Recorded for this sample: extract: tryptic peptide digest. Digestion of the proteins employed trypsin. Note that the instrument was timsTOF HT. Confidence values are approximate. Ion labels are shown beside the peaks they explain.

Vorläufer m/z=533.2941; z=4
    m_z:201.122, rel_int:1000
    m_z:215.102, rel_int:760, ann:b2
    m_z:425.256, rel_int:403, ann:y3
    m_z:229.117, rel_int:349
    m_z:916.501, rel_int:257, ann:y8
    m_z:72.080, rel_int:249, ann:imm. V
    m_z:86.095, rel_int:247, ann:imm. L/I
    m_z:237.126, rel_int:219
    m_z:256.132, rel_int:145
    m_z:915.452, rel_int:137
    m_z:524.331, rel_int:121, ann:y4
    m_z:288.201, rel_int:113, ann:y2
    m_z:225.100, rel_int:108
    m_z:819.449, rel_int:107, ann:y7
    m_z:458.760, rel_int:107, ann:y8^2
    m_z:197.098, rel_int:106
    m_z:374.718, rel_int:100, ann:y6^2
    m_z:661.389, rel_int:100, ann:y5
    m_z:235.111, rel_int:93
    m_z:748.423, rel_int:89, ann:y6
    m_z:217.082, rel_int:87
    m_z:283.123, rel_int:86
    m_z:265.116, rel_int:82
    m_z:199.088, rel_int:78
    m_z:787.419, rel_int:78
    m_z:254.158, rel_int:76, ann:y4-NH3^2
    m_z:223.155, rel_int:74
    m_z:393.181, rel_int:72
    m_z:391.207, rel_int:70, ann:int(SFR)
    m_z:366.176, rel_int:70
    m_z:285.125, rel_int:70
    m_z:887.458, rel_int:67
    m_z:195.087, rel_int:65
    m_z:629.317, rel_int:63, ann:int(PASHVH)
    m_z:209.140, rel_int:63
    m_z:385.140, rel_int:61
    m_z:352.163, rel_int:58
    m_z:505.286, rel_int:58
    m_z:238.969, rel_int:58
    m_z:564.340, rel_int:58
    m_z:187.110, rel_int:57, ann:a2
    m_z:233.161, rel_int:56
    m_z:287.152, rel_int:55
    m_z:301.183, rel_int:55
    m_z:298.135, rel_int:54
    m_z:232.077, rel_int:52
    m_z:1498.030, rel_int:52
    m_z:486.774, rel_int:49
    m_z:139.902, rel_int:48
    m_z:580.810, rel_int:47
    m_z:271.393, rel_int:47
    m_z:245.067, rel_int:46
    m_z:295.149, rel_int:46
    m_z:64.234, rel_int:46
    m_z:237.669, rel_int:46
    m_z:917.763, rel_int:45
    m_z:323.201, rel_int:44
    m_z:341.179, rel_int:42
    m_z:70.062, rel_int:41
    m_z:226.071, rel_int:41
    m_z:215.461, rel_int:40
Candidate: VDLSFRPAQSLPASHVHLR (90%)
Molecular formula: C95H152N30O26 | Precursor mass error: -1.0 ppm | Intensity explained: 40% | Species: Felis catus